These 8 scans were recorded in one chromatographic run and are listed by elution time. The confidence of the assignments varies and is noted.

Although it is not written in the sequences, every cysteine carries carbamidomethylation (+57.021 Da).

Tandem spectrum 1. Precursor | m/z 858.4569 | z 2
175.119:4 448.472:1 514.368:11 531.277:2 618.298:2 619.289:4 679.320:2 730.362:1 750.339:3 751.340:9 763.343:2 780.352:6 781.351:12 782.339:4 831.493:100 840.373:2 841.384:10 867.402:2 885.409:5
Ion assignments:
| m/z | ion |
|---|---|
| 831.493 | y(8) |
| 885.409 | b(8) |
| 618.298 | b(6)-NH3 |
| 867.402 | b(8)-H2O |
Rank 1: NHGQVVSYLLKSGADK
Posterior probability: 60%
Competing matches: another sequence or form - 40%

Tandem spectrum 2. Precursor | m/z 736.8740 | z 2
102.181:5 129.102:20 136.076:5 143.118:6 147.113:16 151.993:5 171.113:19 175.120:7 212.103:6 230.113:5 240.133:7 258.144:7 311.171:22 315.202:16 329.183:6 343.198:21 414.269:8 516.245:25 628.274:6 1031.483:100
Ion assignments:
| m/z | ion |
|---|---|
| 147.113 | y(1) |
| 1031.483 | y(9) |
| 516.245 | y(9)^2 |
| 171.113 | b(2) |
| 258.144 | b(3) |
| 329.183 | b(4) |
| 129.102 | y(1)-H2O |
| 240.133 | b(3)-H2O |
| 311.171 | b(4)-H2O |
| 143.118 | a(2) |
| 212.103 | int(ASA-H2O) |
| 230.113 | int(ASA) |
| 343.198 | int(ASAL) |
| 628.274 | int(PGMENV) |
Rank 1: VASALPGMENVQEK
Posterior probability: 90%
Share of listed intensity explained: 85%
From protein: Ras-related protein Rab-6B (RAB6B, Q9NRW1)
Residues: 170-183

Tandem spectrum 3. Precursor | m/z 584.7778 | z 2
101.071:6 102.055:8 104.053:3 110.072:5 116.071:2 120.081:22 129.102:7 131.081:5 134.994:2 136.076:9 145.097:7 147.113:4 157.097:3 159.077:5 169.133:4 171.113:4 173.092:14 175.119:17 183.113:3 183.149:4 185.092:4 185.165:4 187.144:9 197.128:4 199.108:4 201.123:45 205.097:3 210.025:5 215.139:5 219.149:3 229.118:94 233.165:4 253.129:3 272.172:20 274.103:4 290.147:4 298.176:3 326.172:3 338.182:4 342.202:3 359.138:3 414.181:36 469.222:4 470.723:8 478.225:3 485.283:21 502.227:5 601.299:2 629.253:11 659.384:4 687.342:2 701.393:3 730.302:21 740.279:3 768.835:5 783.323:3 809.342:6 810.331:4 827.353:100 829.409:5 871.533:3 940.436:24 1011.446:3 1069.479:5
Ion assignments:
| m/z | ion |
|---|---|
| 175.119 | y(1) |
| 338.182 | y(2) |
| 469.222 | y(3) |
| 629.253 | y(4) |
| 730.302 | y(5) |
| 827.353 | y(6) |
| 414.181 | y(6)^2 |
| 940.436 | y(7) |
| 470.723 | y(7)^2 |
| 1069.479 | y(8) |
| 229.118 | b(2) |
| 342.202 | b(3) |
| 809.342 | y(6)-H2O |
| 810.331 | y(6)-NH3 |
| 201.123 | a(2) |
| 171.113 | int(PT-CO) |
| 199.108 | int(PT) |
| 359.138 | int(PTC) |
| 102.055 | Imm-E |
| 104.053 | Imm-M |
| 136.076 | Imm-Y |
Rank 1: VELPTCMYR
Posterior probability: 99%
Share of listed intensity explained: 64%
From protein: Aminoacyl tRNA synthase complex-interacting multifunctional protein 2 (AIMP2, Q13155)
Residues: 18-26

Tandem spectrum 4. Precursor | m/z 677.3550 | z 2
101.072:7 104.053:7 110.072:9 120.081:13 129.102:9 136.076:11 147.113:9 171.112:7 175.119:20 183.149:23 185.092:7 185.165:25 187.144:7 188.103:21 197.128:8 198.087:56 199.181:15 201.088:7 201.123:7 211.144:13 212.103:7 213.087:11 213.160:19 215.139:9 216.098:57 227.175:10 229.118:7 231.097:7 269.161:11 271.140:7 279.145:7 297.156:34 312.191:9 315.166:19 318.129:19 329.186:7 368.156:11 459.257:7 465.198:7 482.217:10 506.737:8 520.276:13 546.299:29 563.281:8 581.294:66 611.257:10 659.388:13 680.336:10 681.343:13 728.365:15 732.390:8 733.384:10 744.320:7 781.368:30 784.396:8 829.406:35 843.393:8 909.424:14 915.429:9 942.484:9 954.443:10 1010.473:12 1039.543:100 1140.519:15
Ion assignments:
| m/z | ion |
|---|---|
| 147.113 | y(1) |
| 581.294 | y(5) |
| 728.365 | y(6) |
| 829.406 | y(7) |
| 942.484 | y(8) |
| 1039.543 | y(9) |
| 520.276 | y(9)^2 |
| 216.098 | b(2) |
| 315.166 | b(3) |
| 129.102 | y(1)-H2O |
| 563.281 | y(5)-H2O |
| 198.087 | b(2)-H2O |
| 297.156 | b(3)-H2O |
| 188.103 | a(2) |
| 183.149 | int(PI-CO) |
| 185.092 | int(PS) |
| 187.144 | int(IT-CO) |
| 197.128 | int(VP) |
| 201.123 | int(TV) |
| 211.144 | int(PI) |
| 215.139 | int(IT) |
| 312.191 | int(PIT) |
| 459.257 | int(PITF) |
| 120.081 | Imm-F |
| 136.076 | Imm-Y |
Rank 1: NTVPITFPSSYK
Posterior probability: 99%
Share of listed intensity explained: 55%
From protein: Melanoma-associated antigen C1 (MAGEC1, O60732)
Residues: 1093-1104

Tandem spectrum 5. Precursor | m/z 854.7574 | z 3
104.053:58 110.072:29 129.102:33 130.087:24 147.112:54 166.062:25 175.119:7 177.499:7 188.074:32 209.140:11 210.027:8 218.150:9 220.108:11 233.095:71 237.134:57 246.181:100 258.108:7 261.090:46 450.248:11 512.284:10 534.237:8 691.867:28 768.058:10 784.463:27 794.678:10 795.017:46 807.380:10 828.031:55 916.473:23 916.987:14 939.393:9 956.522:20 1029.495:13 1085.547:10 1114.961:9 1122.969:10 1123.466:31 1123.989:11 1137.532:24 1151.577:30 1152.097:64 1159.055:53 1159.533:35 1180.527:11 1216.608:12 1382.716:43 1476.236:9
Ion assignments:
| m/z | ion |
|---|---|
| 147.112 | y(1) |
| 246.181 | y(2) |
| 784.463 | y(7) |
| 450.248 | y(8)^2 |
| 956.522 | y(9) |
| 1085.547 | y(10) |
| 1382.716 | y(13) |
| 691.867 | y(13)^2 |
| 916.473 | y(17)^2 |
| 1151.577 | y(23)^2 |
| 768.058 | y(23)^3 |
| 261.090 | b(2) |
| 939.393 | b(10) |
| 534.237 | b(11)^2 |
| 1180.527 | b(12) |
| 1159.055 | b(23)^2 |
| 129.102 | y(1)-H2O |
| 130.087 | y(1)-NH3 |
| 233.095 | a(2) |
| 209.140 | int(VH-CO) |
| 237.134 | int(VH) |
| 258.108 | int(GAE) |
| 104.053 | Imm-M |
| 110.072 | Imm-H |
Rank 1: MEGGGAEVHAQLPSLEGDLRGPDVK
Posterior probability: 90%
Share of listed intensity explained: 63%
From protein: Neuroblast differentiation-associated protein AHNAK (AHNAK, Q09666)
Residues: 5248-5272

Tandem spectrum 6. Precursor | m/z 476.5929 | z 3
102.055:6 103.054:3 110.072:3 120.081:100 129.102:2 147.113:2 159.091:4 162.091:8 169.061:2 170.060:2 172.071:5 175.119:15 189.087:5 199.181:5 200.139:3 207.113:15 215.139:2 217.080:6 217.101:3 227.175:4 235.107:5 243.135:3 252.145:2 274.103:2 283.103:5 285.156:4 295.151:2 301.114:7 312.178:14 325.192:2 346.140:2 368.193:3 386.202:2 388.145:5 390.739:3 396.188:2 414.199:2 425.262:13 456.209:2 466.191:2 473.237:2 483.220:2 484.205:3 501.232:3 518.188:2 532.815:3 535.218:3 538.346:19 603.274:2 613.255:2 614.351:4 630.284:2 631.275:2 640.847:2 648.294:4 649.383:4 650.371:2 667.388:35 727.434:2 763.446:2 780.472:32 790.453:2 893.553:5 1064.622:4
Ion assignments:
| m/z | ion |
|---|---|
| 175.119 | y(1) |
| 312.178 | y(2) |
| 425.262 | y(3) |
| 538.346 | y(4) |
| 667.388 | y(5) |
| 780.472 | y(6) |
| 390.739 | y(6)^2 |
| 893.553 | y(7) |
| 1064.622 | y(9) |
| 532.815 | y(9)^2 |
| 640.847 | y(11)^2 |
| 235.107 | b(2) |
| 535.218 | b(5) |
| 648.294 | b(6) |
| 295.151 | y(2)-NH3 |
| 649.383 | y(5)-H2O |
| 325.192 | y(5)-H2O^2 |
| 763.446 | y(6)-NH3 |
| 346.140 | b(3)-H2O |
| 518.188 | b(5)-NH3 |
| 630.284 | b(6)-H2O |
| 631.275 | b(6)-NH3 |
| 207.113 | a(2) |
| 172.071 | int(GN) |
| 189.087 | int(SE-CO) |
| 199.181 | int(IL-CO) |
| 215.139 | int(LE-CO) |
| 217.080 | int(SE) |
| 227.175 | int(IL) |
| 243.135 | int(LE) |
| 274.103 | int(SEG) |
| 283.103 | int(EGN-H2O) |
| 285.156 | int(GNI) |
| 301.114 | int(EGN) |
| 388.145 | int(SEGN) |
| 414.199 | int(EGNI) |
| 102.055 | Imm-E |
| 110.072 | Imm-H |
| 120.081 | Imm-F |
Rank 1: FSEGNILELLHR
Posterior probability: 99%
Share of listed intensity explained: 85%
From protein: Condensin complex subunit 3 (NCAPG, Q9BPX3)
Residues: 276-287

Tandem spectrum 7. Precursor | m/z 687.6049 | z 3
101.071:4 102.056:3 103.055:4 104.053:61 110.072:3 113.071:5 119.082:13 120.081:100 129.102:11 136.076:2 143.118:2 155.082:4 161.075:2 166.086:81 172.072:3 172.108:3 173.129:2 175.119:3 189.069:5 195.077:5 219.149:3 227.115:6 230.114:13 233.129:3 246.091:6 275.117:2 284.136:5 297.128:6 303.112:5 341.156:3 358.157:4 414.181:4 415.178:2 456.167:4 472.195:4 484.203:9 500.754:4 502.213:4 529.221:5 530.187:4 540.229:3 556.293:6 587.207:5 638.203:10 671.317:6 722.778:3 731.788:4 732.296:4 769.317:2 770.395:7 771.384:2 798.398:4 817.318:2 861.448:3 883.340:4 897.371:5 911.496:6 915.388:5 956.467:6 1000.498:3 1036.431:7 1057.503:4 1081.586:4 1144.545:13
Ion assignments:
| m/z | ion |
|---|---|
| 166.086 | y(1) |
| 297.128 | y(2) |
| 502.213 | b(4) |
| 915.388 | b(9) |
| 731.788 | b(16)^2 |
| 484.203 | b(4)-H2O |
| 769.317 | b(7)-H2O |
| 897.371 | b(9)-H2O |
| 722.778 | b(16)-H2O^2 |
| 817.318 | b(18)-NH3^2 |
| 102.056 | a(1) |
| 155.082 | int(PG) |
| 161.075 | int(GM-CO) |
| 172.072 | int(GGG) |
| 189.069 | int(GM) |
| 246.091 | int(GMG) |
| 303.112 | int(GGMG) |
| 414.181 | int(PGMGA) |
| 104.053 | Imm-M |
| 120.081 | Imm-F |
| 732.296 | b(16)^2 isotope |
Rank 1: EEKDPGMGAMGGMGGGMGGGMF
Posterior probability: 60%
Competing matches: another sequence or form - 40%

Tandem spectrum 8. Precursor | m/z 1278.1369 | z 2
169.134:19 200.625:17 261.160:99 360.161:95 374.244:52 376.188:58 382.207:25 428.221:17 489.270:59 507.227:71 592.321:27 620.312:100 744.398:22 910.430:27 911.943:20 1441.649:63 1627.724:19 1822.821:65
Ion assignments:
| m/z | ion |
|---|---|
| 910.430 | y(7) |
| 1441.649 | y(12) |
| 911.943 | y(16)^2 |
| 360.161 | b(3) |
| 507.227 | b(4) |
| 620.312 | b(5) |
| 592.321 | a(5) |
| 261.160 | int(IF) |
| 374.244 | int(IFL) |
| 376.188 | int(DIF) |
| 382.207 | int(PVAN) |
| 489.270 | int(DIFL) |
Rank 1: MDIFLLPVANPDGYVYTQTQNR
Posterior probability: 90%
Share of listed intensity explained: 81%
From protein: Carboxypeptidase A4 (CPA4, Q9UI42)
Residues: 215-236

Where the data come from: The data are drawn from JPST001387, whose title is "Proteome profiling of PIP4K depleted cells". Sample: Homo sapiens. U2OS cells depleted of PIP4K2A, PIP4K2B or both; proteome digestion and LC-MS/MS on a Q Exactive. Sample conditions: strain: U2OS; material: cells. Proteolytic enzyme: trypsin. MS/MS acquired on Q Exactive.